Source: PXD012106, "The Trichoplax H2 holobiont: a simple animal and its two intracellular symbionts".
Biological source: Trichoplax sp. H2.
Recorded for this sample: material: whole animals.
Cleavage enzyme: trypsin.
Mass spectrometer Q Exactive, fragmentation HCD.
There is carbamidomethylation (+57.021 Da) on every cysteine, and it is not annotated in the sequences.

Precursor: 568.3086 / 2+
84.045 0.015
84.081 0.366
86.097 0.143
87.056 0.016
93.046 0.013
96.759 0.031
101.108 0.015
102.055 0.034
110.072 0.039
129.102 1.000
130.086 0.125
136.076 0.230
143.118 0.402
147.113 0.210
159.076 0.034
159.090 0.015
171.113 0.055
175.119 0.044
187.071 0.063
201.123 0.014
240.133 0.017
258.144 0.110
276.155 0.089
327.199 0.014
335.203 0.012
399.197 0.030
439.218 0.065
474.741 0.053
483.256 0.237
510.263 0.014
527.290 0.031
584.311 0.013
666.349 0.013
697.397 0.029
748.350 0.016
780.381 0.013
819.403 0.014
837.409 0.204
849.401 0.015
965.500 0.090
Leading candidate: GIKGNNLYEK
Match probability: 0.99
Also possible: nothing close
PTMs: none
Formula: C50H82N14O16
Calculated mass: 1134.6033 Da
Error: -0.6 ppm
Matched intensity: 91%
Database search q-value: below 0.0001
From protein: P-type domain-containing protein (TRIADDRAFT_25103, B3RWC4)
Location: 1415-1424
Annotated peaks:
84.045 0.015 imm. E-H2O
84.081 0.366 imm. K-NH3
86.097 0.143 imm. L/I
87.056 0.016 imm. N
93.046 0.013 ?
96.759 0.031 ?
101.108 0.015 imm. K
102.055 0.034 imm. E
110.072 0.039 ?
129.102 1.000 y(1)-H2O
130.086 0.125 y(1)-NH3
136.076 0.230 imm. Y
143.118 0.402 a(2)
147.113 0.210 y(1)
159.076 0.034 ?
159.090 0.015 ?
171.113 0.055 b(2)
175.119 0.044 ?
187.071 0.063 ?
201.123 0.014 ?
240.133 0.017 ?
258.144 0.110 y(2)-H2O
276.155 0.089 y(2)
327.199 0.014 ?
335.203 0.012 ?
399.197 0.030 int. GNNL
439.218 0.065 y(3)
474.741 0.053 y(8)-NH3 2+
483.256 0.237 y(8) 2+
510.263 0.014 ?
527.290 0.031 ?
584.311 0.013 b(6)
666.349 0.013 y(5)
697.397 0.029 b(7)
748.350 0.016 ?
780.381 0.013 y(6)
819.403 0.014 y(7)-H2O
837.409 0.204 y(7)
849.401 0.015 ?
965.500 0.090 y(8)